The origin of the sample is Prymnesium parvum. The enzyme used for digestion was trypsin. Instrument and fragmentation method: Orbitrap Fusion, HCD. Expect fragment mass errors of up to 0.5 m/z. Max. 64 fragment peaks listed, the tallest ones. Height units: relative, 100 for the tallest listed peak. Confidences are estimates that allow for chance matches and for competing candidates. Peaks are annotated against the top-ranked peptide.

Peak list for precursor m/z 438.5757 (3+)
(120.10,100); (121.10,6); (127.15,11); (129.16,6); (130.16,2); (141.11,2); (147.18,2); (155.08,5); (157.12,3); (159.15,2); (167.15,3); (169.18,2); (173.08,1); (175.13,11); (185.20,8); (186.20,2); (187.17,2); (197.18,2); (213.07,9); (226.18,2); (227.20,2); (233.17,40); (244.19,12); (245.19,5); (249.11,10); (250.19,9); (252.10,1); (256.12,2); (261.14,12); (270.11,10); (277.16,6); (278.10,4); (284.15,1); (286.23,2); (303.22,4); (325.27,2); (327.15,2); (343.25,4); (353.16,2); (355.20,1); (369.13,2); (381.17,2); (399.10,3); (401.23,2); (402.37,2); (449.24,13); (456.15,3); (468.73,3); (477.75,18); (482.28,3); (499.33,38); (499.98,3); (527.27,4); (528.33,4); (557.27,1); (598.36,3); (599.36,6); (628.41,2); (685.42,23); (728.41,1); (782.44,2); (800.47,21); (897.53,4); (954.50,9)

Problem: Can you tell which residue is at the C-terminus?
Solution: Residue: arginine (R).

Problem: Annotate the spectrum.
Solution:
175.13 → y1 +R
303.22 → y2 +K
402.37 → y3 +V
499.33 → y4 +P
628.41 → y5 +E
685.42 → y6 +G
800.47 → y7 +D
897.53 → y8 +P
449.24 → y8^2
954.50 → y9 +G
477.75 → y9^2
527.27 → y10^2 +V
261.14 → b2 +FL
157.12 → y1-H2O
482.28 → y4-NH3
468.73 → y9-H2O^2
233.17 → a2
120.10 → Imm-F

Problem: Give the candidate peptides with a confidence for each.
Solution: FLVGPDGEPVKR
Confidence: firm, 99%

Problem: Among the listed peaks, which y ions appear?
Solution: y1, y2, y3, y4, y5, y6, y7, y8, y9 and y10.

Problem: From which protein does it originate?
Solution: Glutathione peroxidase (AB1Y20_021876, A0AB34JJK8), residues 127 to 138.

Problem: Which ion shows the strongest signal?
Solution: m/z 120.10 is labelled Imm-F, which refers to the immonium ion of phenylalanine.

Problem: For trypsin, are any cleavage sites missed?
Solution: n = 1; after K11.